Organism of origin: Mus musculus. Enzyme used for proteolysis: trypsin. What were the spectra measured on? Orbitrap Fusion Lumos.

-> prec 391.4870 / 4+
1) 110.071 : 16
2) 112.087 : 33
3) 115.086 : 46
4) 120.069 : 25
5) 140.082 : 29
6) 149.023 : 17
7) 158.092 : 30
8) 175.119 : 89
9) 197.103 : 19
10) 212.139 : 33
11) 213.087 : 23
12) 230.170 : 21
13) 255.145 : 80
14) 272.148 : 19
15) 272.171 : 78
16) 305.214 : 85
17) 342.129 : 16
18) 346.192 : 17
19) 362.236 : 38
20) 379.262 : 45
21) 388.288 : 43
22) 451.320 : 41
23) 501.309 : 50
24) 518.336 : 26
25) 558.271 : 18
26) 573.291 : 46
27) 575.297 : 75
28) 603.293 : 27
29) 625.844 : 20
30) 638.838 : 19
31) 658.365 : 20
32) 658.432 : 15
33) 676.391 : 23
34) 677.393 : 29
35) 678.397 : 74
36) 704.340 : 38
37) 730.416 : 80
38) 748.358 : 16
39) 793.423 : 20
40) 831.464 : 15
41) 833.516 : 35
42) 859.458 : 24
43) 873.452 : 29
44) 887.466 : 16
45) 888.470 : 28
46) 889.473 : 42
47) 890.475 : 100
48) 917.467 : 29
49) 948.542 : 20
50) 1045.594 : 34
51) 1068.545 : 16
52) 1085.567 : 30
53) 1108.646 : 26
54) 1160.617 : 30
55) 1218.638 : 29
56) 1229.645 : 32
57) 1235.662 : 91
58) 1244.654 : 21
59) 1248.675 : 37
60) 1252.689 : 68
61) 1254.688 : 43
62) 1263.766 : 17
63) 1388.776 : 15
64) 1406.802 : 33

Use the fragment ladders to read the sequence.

The neutral mass of the precursor (m/z 391.4870, 4+) is 1561.919 Da.

Take water plus a proton (19.018) as the start and read the y series from the C-terminus:
y1 175.119: +156.101 = R
y2 272.171: +97.052 = P
y4 833.516: +561.345 = tentatively E + K(+304.21), order unknown
y5 948.542: +115.026 = D
y6 1045.594: +97.052 = P
Spacing between the final y ion and MH+: 517.33 = tentatively G + R, or N + V, after taking off the terminal +304.21, order unknown

With a proton (1.007) as the starting point, the b ladder from the N-terminus reads:
b1 362.236: +361.229 = G with the terminal +304.21
b2 518.336: +156.100 = R
b4 730.416: +212.080 = tentatively D + P, order unknown
b5 859.458: +129.042 = E
Beyond the last b ion, up to the whole peptide (MH+, less water): 685.46 = an open gap

Across the two ladders, b 859.458 to the complement of y 272.171: 432.30 = K(+304.21)

Match: [TMTpro]-GRPDEK[TMTpro]PR, calculated mass 1561.919 Da.

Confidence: 99%
Ion assignments: y1 175.119, y2 272.171, y4 833.516, y5 948.542, y6 1045.594, b1 362.236, b2 518.336, b4 730.416, b5 859.458, y1-NH3 158.092, y2-NH3 255.145, b2-NH3 501.309, a5 831.464, int PDE 342.129, immonium R-NH3 112.087, intact tag 305.214